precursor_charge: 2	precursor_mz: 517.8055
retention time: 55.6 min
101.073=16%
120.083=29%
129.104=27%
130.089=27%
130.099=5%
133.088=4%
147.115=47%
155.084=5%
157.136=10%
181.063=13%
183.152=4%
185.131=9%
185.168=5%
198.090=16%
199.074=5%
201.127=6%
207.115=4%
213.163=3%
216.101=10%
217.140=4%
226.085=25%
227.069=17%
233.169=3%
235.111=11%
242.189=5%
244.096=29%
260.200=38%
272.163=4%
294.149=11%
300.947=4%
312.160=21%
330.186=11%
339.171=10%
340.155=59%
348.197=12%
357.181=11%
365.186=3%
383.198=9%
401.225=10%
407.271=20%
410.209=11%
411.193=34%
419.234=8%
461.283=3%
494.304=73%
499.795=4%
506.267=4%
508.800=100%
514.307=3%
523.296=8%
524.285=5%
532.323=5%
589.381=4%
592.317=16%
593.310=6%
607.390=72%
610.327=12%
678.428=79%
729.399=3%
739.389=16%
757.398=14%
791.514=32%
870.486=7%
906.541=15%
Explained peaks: 101.073 a1+; 120.083 immonium F; 129.104 y1-H2O+; 130.089 y1-NH3+; 147.115 y1+; 157.136 internal LA-CO; 185.131 internal LA; 201.127 internal LS; 207.115 internal SF-CO; 216.101 a2+; 226.085 b2-H2O+; 227.069 b2-NH3+; 235.111 internal SF; 242.189 y2-H2O+; 244.096 b2+; 260.200 y2+; 272.163 internal ALS; 330.186 internal LSF-H2O; 339.171 b3-H2O+; 340.155 b3-NH3+; 348.197 internal LSF; 357.181 b3+; 407.271 y3+; 410.209 b4-H2O+; 411.193 b4-NH3+; 419.234 internal ALSF; 461.283 internal LSFL; 494.304 y4+; 508.800 prec-H2O++; 523.296 b5-H2O+; 589.381 y5-H2O+; 607.390 y5+; 610.327 b6-H2O+; 678.428 y6+; 757.398 b7-H2O+; 791.514 y7+; 870.486 b8-H2O+; 906.541 y8+
Proposed peptide: QDLALSFLK
Probability correct: 0.99
Modified residues: none; Monoisotopic mass: 1033.5808 Da; Error: +15.1 ppm; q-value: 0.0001; Taxon: Brochothrix thermosphacta; Neutral mass: 1033.596 Da; Order not shown by the fragments: none

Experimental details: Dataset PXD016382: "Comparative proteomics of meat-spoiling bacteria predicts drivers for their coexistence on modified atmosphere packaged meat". Sample details: material: bacterial cells; medium: meat simulation medium; time: exponential growth phase. Digestion was done with trypsin. MS instrument: Q Exactive HF-X | fragmentation: HCD.